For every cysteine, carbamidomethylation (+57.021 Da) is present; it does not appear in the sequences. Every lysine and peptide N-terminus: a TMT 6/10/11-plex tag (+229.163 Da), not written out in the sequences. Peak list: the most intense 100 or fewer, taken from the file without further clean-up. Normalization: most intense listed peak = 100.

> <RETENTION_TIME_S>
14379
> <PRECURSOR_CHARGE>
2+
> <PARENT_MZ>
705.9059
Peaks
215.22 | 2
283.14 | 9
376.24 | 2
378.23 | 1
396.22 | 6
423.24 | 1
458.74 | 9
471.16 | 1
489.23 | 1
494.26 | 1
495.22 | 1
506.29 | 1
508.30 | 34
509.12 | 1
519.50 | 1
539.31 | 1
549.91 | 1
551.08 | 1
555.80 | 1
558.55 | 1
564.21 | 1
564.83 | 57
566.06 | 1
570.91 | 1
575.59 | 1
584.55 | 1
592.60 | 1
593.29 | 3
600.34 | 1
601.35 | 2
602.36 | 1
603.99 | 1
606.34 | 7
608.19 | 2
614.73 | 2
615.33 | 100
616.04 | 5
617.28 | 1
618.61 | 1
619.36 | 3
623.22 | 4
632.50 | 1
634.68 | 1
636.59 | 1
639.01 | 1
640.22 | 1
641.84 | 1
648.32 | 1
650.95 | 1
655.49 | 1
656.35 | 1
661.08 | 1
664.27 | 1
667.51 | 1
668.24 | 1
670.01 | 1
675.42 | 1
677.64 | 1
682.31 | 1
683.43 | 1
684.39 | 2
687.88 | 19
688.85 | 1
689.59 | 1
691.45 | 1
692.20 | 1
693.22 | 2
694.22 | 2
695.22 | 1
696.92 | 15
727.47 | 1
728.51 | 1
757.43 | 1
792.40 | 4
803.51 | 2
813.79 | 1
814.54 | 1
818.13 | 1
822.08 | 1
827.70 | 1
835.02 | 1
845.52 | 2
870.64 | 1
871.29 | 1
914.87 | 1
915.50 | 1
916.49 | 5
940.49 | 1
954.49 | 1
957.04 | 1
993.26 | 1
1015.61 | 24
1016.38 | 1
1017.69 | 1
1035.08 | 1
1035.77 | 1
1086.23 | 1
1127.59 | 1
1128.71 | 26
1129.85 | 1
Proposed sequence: YLLPEAVITY (prob. 99%)
Chemical formula: C66[13C]4H108N11[15N]O18
Monoisotopic mass: 1409.8009 Da
Precursor error: -2.6 ppm
Matched intensity: 22%
Bonds covered: 4 of 9
Taxon: Rattus norvegicus
Annotated peaks:
y2: 283.14
y3: 396.22
b3: 619.36
prec-H2O++: 696.92
y7: 792.40
b6: 916.49
b7: 1015.61
b8: 1128.71
b8 isotope: 1129.85

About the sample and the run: Origin (species): Rattus norvegicus. Experimental condition: strain: Han Wistar (RjHan:WI); time: 12 weeks on diet; diet: CDAA and CSAA animals mixed in one TMT plex. Digestion was done with trypsin. Peptides were fragmented with CID and the spectra were recorded on Orbitrap Fusion Lumos. Low-resolution MS/MS; allow 0.5 m/z on fragment masses.